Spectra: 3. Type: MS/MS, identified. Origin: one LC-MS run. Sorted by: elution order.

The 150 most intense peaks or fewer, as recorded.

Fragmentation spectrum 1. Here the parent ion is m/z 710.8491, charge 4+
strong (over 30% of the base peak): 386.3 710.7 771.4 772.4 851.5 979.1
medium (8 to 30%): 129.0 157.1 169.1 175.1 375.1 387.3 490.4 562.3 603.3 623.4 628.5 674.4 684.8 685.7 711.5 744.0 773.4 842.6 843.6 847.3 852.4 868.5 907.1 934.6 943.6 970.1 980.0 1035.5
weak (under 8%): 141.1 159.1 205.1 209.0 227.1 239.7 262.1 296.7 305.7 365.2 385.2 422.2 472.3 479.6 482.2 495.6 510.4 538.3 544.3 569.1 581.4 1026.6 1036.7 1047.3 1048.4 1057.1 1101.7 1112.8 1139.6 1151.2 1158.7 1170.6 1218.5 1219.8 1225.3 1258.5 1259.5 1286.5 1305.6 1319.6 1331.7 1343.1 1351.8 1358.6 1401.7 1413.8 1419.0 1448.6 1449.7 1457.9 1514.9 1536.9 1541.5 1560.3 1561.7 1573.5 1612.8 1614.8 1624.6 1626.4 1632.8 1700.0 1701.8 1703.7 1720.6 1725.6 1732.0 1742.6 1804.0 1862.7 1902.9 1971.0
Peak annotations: 175.1 = y1; 375.1 = y3; 490.4 = y4; 603.3 = y5; 674.4 = y6; 771.4 = y7; 386.3 = y7++; 1139.6 = y11; 628.5 = y18+++; 209.0 = b2; 305.7 = b5++; 1218.5 = b10; 1701.8 = b15; 851.5 = b15++; 943.6 = b17++; 979.1 = b18++; 1035.5 = b19++; 157.1 = y1-H2O; 472.3 = y4-H2O; 842.6 = b15-H2O++; 934.6 = b17-H2O++; 970.1 = b18-H2O++; 772.4 = y7 13C
Candidates:
1) HAYHTYGQPYSHSTAPSALPALDSIR, probability 99%

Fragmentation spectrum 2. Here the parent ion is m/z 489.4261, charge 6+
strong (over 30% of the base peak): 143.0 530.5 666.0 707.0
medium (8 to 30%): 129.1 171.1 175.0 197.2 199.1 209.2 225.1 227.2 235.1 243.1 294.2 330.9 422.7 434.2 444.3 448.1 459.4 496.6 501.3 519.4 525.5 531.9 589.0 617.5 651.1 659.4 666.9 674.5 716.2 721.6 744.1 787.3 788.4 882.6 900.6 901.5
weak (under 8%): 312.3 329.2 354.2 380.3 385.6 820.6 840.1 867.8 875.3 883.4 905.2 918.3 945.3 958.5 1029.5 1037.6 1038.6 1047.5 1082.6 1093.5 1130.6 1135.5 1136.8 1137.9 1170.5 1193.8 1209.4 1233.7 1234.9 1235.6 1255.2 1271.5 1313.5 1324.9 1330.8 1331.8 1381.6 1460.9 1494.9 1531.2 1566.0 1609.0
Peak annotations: 175.0 = y1; 312.3 = y2; 459.4 = y3; 659.4 = y5; 787.3 = y6; 900.6 = y7; 1037.6 = y8; 519.4 = y8++; 1136.8 = y9; 1233.7 = y10; 617.5 = y10++; 1330.8 = y11; 666.0 = y11++; 589.0 = y15+++; 674.5 = y17+++; 707.0 = y18+++; 171.1 = b2; 294.2 = y2-H2O; 143.0 = a2; 882.6 = y15++ or y7-H2O; 901.5 = y7 13C; 1137.9 = y9 13C; 1331.8 = y11 13C
Candidates:
1) GLGSQLEEPEKPHAQPPVHLQSLFHR, probability 99%

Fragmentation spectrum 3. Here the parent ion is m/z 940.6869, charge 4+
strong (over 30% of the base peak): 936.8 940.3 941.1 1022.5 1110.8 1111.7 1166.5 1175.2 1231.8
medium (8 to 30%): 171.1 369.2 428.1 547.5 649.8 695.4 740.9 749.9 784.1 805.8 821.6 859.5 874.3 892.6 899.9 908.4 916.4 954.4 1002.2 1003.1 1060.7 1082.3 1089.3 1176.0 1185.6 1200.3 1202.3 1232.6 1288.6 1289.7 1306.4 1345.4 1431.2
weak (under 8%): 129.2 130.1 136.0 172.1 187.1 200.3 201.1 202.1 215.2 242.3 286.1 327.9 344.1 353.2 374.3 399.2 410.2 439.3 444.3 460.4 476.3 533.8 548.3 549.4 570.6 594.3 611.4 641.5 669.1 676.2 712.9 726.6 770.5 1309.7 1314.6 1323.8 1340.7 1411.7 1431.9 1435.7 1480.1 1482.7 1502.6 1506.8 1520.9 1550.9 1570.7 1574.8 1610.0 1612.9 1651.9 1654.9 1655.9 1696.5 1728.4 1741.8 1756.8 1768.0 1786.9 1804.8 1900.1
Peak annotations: 439.3 = y3; 695.4 = y5; 547.5 = y9++; 611.4 = y10++; 805.8 = y14++; 874.3 = y15++; 1110.8 = y20++; 740.9 = y20+++; 1175.2 = y21++; 784.1 = y21+++; 1231.8 = y22++; 1288.6 = y23++; 1345.4 = y24++; 916.4 = y25+++; 1431.2 = y26++; 954.4 = y26+++; 1480.1 = y27++; 171.1 = b2; 242.3 = b3; 428.1 = b5; 1185.6 = b12; 649.8 = b13++; 1411.7 = b14; 1756.8 = b17; 1022.5 = b30+++; 129.2 = y1-H2O; 130.1 = y1-NH3; 549.4 = y4-H2O; 410.2 = b5-H2O; 821.6 = y22+++ or b16++; 136.0 = imm. Y
Candidates:
1) LGAGEEDEVNGNLLETDAEGHSEATKGNLNQQYEK, probability 99%

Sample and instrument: Organism: Mus musculus. Sample details: strain: Swiss; material: brain synaptic membrane fraction; time: postnatal day 15. The proteins underwent trypsin digestion. The mass spectrometer used was Orbitrap Fusion, with HCD as the fragmentation method. Fragment m/z values are accurate only to about 0.5.